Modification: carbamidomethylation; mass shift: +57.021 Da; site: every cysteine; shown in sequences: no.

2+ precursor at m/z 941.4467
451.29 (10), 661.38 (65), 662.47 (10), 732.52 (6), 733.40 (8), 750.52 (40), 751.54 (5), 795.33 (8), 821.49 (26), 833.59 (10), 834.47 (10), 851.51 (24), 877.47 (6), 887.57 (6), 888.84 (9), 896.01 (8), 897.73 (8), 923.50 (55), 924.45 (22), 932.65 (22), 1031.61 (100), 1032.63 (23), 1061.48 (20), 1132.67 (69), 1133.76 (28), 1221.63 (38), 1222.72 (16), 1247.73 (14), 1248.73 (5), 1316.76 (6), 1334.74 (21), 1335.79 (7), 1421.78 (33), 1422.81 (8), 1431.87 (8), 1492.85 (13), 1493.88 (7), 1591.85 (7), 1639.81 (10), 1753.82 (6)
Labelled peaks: 451.29: y4, 661.38: y6, 662.47: y6 M+1, 732.52: b7-H2O, 733.40: b7-NH3, 750.52: b7, 751.54: b7 M+1, 821.49: y7, 833.59: b8-H2O, 851.51: b8, 877.47: y16(2+), 932.65: precursor-H2O(2+), 1031.61: y9, 1032.63: y9 M+1, 1132.67: y10, 1133.76: y10 M+1, 1221.63: b11, 1222.72: b11 M+1, 1247.73: y11, 1248.73: y11 M+1, 1316.76: y12-H2O, 1334.74: y12, 1335.79: y12 M+1, 1421.78: y13, 1422.81: y13 M+1, 1431.87: b13, 1492.85: y14, 1493.88: y14 M+1, 1591.85: b14, 1639.81: y15, 1753.82: y16
Likeliest peptide: KNFASSDTPLCPLCGSK - almost certain, 99%
Mods: only the fixed ones | Molecular formula: C79H128N22O27S2 | Monoisotopic mass: 1880.8761 Da | Precursor mass error: +1.5 ppm | Intensity explained: 82% | Backbone bonds with an ion: 12 of 16 | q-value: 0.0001 | Source protein: Uncharacterized protein YdjO (ydjO, O34759) | Protein's organism: Bacillus subtilis | Observed mass: 1880.879 Da | Residues the ladder does not order: P9-L10, P12-L13, G15-K17

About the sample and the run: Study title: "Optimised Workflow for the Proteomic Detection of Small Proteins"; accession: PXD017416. The sample was sourced from Bacillus subtilis subsp. subtilis str. 168. Sample conditions: strain: 168 trp+; material: cells; extract: trypsin digest; method: LTQ Orbitrap Elite, CID. Digestion protease: trypsin. Method used for fragmentation: CID. Low-resolution MS/MS; allow 0.5 m/z on fragment masses.